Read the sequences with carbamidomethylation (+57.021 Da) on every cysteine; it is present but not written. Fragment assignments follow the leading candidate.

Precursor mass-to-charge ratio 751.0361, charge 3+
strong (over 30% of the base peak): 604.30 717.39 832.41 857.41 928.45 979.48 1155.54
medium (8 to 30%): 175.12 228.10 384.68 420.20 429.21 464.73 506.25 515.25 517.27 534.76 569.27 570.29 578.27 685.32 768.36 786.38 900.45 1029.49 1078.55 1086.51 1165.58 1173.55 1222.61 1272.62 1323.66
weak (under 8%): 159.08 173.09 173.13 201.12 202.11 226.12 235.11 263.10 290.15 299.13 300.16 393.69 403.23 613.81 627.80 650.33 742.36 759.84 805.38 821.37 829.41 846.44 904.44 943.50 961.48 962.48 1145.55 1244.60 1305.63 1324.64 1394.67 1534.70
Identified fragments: 175.12 [y1]; 290.15 [y2]; 403.23 [y3]; 517.27 [y4]; 604.30 [y5]; 717.39 [y6]; 832.41 [y7]; 979.48 [y8]; 1078.55 [y9]; 1165.58 [y10]; 1222.61 [y11]; 1323.66 [y12]; 1394.67 [y13]; 570.29 [b6]; 685.32 [b7]; 786.38 [b8]; 393.69 [b8^2+]; 857.41 [b9]; 429.21 [b9^2+]; 928.45 [b10]; 464.73 [b10^2+]; 1029.49 [b11]; 515.25 [b11^2+]; 1086.51 [b12]; 1173.55 [b13]; 1272.62 [b14]; 1534.70 [b16]; 961.48 [y8-H2O]; 1305.63 [y12-H2O]; 768.36 [b8-H2O]; 384.68 [b8-H2O^2+]; 420.20 [b9-H2O^2+]; 506.25 [b11-H2O^2+]; 534.76 [b12-H2O^2+]; 1155.54 [b13-H2O]; 578.27 [b13-H2O^2+]; 627.80 [b14-H2O^2+]; 829.41 [a9]; 900.45 [a10]; 1145.55 [a13]; 159.08 [int GT]; 173.09 [int TA]; 173.13 [int IS-CO]; 201.12 [int IS]; 235.11 [int FD-CO]; 263.10 [int FD]
Top hit: (+42.01)-RGTGGVDTAATGSVFDISNLDR [fair]
Measured neutral mass: 2250.086 Da

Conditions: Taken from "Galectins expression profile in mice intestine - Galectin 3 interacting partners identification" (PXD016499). Taxonomy: Mus musculus. Experimental condition: strain: C57BL/6; material: jejunum enterocytes. Digestion protease: trypsin. Precursors were fragmented using HCD.